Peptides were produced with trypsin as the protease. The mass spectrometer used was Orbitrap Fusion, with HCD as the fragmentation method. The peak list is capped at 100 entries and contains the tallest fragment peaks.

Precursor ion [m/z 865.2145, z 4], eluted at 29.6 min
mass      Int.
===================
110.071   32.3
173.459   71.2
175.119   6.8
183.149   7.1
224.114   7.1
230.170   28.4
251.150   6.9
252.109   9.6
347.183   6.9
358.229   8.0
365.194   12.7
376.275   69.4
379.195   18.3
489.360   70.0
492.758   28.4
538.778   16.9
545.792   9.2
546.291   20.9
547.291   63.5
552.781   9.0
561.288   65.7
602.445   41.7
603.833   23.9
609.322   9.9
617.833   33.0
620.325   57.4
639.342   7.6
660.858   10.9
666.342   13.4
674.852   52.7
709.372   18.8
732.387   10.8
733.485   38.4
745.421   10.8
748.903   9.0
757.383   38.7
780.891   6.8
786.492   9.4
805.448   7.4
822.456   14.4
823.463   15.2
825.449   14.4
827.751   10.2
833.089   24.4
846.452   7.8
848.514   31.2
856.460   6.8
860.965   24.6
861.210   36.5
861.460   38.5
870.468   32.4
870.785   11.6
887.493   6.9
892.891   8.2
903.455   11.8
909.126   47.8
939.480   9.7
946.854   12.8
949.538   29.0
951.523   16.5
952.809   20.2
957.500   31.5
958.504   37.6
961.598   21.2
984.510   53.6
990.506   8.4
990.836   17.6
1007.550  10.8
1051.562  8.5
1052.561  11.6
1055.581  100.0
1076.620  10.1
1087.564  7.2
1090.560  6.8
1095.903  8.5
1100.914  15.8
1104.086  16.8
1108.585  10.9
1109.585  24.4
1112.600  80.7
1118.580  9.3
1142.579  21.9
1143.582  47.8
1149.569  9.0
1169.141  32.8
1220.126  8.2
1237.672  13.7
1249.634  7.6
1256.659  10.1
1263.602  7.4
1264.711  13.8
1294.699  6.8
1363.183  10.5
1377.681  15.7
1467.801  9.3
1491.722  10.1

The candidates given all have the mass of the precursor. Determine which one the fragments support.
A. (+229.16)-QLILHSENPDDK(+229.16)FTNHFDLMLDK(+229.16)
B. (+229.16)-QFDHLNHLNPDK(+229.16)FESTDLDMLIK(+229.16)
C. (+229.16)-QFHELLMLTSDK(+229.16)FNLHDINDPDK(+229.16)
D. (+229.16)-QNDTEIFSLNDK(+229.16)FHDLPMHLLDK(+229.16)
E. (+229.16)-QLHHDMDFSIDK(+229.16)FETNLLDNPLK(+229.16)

B

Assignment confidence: secure
Peak annotations:
110.07 → immonium H
224.11 → internal-NH-CO
230.17 → tag ion
251.15 → internal-HL
252.11 → internal-NH
358.23 → b1
365.19 → internal-HLN
376.28 → y1
379.20 → b4^2
489.36 → y2
492.76 → b6^2
561.29 → b7^2
602.45 → y3
609.32 → b8-NH3^2
617.83 → b8^2
620.33 → b3
666.34 → b9-NH3^2
674.85 → b9^2
733.49 → y4
757.38 → b4
780.89 → b11^2
825.45 → y17^3
833.09 → b17^3
846.45 → internal-PDK(+229.16)FE
848.51 → y5
860.97 → p-NH3^4
861.21 → p-NH3^4+i
861.46 → p-NH3^4+2i
870.47 → b5
870.79 → b18^3
909.13 → b19^3
946.85 → y20^3
949.54 → y12^2
952.81 → b20^3
961.60 → y6
984.51 → b6
990.51 → b21^3
990.84 → b21^3+i
1055.58 → y14^2
1076.62 → y7
1104.09 → y15-NH3^2
1112.60 → y15^2
1169.14 → y16^2
1237.67 → y17^2
1264.71 → y9
1294.70 → y18^2
1363.18 → b19^2